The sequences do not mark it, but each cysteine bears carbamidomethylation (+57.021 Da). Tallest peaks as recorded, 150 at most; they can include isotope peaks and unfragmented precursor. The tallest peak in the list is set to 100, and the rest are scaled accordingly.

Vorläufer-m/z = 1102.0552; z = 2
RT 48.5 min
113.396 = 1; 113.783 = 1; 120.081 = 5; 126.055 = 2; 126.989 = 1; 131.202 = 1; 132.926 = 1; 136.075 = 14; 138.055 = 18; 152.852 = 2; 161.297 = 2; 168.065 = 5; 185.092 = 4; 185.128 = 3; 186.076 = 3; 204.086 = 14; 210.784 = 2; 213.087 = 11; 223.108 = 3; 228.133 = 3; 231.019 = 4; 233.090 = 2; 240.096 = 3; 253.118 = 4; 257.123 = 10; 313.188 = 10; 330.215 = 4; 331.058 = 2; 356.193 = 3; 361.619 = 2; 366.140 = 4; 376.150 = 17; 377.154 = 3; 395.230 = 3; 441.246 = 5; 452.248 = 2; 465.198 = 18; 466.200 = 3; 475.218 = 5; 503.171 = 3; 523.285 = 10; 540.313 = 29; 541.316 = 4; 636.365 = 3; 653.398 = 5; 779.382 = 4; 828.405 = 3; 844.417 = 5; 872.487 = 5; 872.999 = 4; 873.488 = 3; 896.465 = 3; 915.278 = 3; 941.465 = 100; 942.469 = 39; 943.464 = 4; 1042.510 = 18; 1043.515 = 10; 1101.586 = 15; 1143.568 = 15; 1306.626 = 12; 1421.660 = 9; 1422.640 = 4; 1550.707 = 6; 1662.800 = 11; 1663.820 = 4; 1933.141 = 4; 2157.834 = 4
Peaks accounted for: 844.417 (y7), 941.465 (y8), 1042.510 (y9), 1143.568 (y10), 1306.626 (y11), 1421.660 (y12), 1662.800 (y14), 185.128 (b2), 313.188 (b3), 441.246 (b4), 540.313 (b5), 653.398 (b6), 523.285 (b5-NH3), 636.365 (b6-NH3), 228.133 (int. QV), 257.123 (int. QQ), 356.193 (int. QQV), 136.075 (Y immonium), 541.316 (b5 isotope), 942.469 (y8 isotope), 943.464 (y8 2nd isotope), 1043.515 (y9 isotope)
Peptide: ALQQVIQDYTTPPNEELSR selected as M+1 (confidence 0.90)
Modified residues: none
Molecular formula: C95H152N26O34
Monoisotopic mass: 2201.0964 Da
Matched intensity: 60%
Organism: Homo sapiens
Observed mass: 2202.096 Da (M+1 peak)
Order not fixed by the main ion series: A1-L2, P13-R19

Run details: Material from Homo sapiens was analysed. Protease: trypsin. Fragmentation method: HCD.